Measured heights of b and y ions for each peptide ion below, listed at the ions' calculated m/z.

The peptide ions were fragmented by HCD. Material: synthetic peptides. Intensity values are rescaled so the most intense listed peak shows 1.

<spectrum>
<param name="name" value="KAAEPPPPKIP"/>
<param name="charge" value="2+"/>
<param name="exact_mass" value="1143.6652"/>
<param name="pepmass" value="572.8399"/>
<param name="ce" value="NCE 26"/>
<mz_values>116.071 200.139 229.155 297.666 346.192 394.719 400.219 458.766 497.272 515.308 594.325 691.377 745.461 916.525 1016.578 1029.609</mz_values>
<intensity_values>0.110 0.010 0.100 0.040 0.080 0.040 0.110 0.170 0.020 1.000 0.030 0.060 0.090 0.130 0.020 0.060</intensity_values>
<annotation>"y(1)+" "b(2)+" "y(2)+" "b(6)++" "b(7)++" "b(8)++" "b(4)+" "b(9)++" "b(5)+" "b(10)++" "b(6)+" "b(7)+" "y(7)+" "b(9)+" "y(10)+" "b(10)+"</annotation>
</spectrum>

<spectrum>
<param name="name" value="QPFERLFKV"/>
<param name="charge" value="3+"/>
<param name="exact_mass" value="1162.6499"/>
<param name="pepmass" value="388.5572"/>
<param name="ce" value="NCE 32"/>
<mz_values>118.086 246.181 329.669 331.721 386.211 396.242 459.745 469.777 518.303 523.793 791.477 938.546</mz_values>
<intensity_values>0.460 0.280 0.020 0.120 0.080 0.220 0.760 0.240 0.300 1.000 0.120 0.100</intensity_values>
<annotation>"y(1)+" "y(2)+" "b(5)++" "y(5)++" "b(6)++" "y(6)++" "b(7)++" "y(7)++" "y(8)++" "b(8)++" "y(6)+" "y(7)+"</annotation>
</spectrum>

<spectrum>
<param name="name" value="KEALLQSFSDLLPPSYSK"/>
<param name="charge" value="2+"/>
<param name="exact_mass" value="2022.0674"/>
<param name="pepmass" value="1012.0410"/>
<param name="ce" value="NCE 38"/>
<mz_values>147.113 234.145 258.145 329.182 397.208 442.266 484.240 555.350 581.293 678.346 683.409 791.430 1119.568 1232.652 1345.736</mz_values>
<intensity_values>0.050 0.090 0.040 0.050 0.060 0.070 0.030 0.070 0.220 1.000 0.040 0.060 0.060 0.050 0.040</intensity_values>
<annotation>"y(1)+" "y(2)+" "b(2)+" "b(3)+" "y(3)+" "b(4)+" "y(4)+" "b(5)+" "y(5)+" "y(6)+" "b(6)+" "y(7)+" "b(10)+" "b(11)+" "b(12)+"</annotation>
</spectrum>